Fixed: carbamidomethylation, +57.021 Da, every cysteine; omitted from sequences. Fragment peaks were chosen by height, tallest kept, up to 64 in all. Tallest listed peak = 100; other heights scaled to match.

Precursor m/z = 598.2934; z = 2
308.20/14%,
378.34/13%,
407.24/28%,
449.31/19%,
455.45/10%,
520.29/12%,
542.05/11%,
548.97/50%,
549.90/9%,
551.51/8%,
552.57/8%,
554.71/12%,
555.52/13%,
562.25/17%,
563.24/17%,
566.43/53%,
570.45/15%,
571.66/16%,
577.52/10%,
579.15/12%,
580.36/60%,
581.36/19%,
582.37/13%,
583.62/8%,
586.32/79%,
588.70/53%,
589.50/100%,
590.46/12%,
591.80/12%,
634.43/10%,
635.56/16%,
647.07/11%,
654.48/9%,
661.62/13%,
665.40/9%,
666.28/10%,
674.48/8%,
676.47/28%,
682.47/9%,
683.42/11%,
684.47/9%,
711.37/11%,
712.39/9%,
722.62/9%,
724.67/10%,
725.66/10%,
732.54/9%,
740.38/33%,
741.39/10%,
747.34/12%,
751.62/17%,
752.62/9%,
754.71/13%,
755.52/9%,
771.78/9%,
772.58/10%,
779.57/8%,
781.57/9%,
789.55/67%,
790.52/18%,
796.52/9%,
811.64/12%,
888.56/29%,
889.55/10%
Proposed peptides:
1. M(ox)CVLNIASSGK: near certain, 99%
Mods: oxidation on M1
Molecular formula: C48H86N14O17S2
Theoretical neutral mass: 1194.5737 Da
Mass error: -1.2 ppm
Explained intensity: 30%
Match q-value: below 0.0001
Order not fixed by the main ion series: M1-C2, S8-K11
Matched peaks:
  308.20 b2
  378.34 y4
  407.24 b3
  449.31 y5
  520.29 b4
  589.50 prec-H2O^2
  634.43 b5
  676.47 y7
  747.34 b6
  789.55 y8
  790.52 y8+i
  888.56 y9
  889.55 y9+i

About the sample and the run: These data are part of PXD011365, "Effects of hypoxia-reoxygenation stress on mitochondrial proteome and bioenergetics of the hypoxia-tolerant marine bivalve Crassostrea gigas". Source species: Magallana gigas. Sample details: material: gill mitochondria; extract: phosphoprotein-enriched mitochondrial proteins. The digestion used trypsin. Low-resolution MS/MS; allow 0.5 m/z on fragment masses.